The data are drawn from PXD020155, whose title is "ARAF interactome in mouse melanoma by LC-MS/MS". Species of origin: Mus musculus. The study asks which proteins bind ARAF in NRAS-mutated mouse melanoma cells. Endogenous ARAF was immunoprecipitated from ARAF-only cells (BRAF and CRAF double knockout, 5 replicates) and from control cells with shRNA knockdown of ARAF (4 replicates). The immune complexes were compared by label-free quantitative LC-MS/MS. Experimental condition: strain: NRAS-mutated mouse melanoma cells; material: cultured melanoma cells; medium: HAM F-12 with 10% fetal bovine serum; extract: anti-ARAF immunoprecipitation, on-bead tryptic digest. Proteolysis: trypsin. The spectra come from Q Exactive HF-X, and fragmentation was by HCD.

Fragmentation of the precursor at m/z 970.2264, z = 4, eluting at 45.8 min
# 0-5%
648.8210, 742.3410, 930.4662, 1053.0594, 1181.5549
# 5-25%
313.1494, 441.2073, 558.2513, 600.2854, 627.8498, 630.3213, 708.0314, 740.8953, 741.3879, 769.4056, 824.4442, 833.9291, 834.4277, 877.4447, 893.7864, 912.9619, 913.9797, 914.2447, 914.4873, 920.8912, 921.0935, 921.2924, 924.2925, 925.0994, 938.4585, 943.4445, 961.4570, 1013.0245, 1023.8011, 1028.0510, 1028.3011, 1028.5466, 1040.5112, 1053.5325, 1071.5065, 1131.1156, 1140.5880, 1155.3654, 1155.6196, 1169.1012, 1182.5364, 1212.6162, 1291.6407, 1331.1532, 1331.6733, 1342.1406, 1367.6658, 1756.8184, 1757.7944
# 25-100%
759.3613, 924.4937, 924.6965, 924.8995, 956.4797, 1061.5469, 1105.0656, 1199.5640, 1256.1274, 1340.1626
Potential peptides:
1) KANSTQEPSQQPASSGASPLSASEGPESPGSSRPAVAGLR (99%)
PTMs: none
Chemical formula: C159H261N51O62
Theoretical neutral mass: 3876.8838 Da
Mass error: -1.9 ppm
Intensity explained: 59%
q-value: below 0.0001
Protein match: ENH1 (Pdlim5, Q2Q7P0)
Position in protein: 305-344
Taxon: Mus musculus
Measured neutral mass: 3876.876 Da
Peak labels: y13(2+) (627.8498) | y15(2+) (740.8953) | y16(2+) (769.4056) | y17(2+) (833.9291) | y18(2+) (877.4447) | y19(2+) (912.9619) | y20(2+) (956.4797) | y21(2+) (1013.0245) | y22(2+) (1061.5469) | y22(3+) (708.0314) | y23(2+) (1105.0656) | y24(2+) (1140.5880) | y25(2+) (1169.1012) | y26(2+) (1212.6162) | y27(2+) (1256.1274) | y28(2+) (1291.6407) | y29(2+) (1340.1626) | y29(3+) (893.7864) | y33(3+) (1040.5112) | b6 (630.3213) | b7 (759.3613) | b9 (943.4445) | b10 (1071.5065) | b11 (1199.5640) | b11(2+) (600.2854) | b12(2+) (648.8210) | b13 (1367.6658) | b18 (1756.8184) | y29-18(2+) (1331.1532) | y29-17(2+) (1331.6733) | b7-17 (742.3410) | b11-18 (1181.5549) | b11-17 (1182.5364) | int PSQ (313.1494) | int PSQQ (441.2073) | y17(2+)+i (834.4277)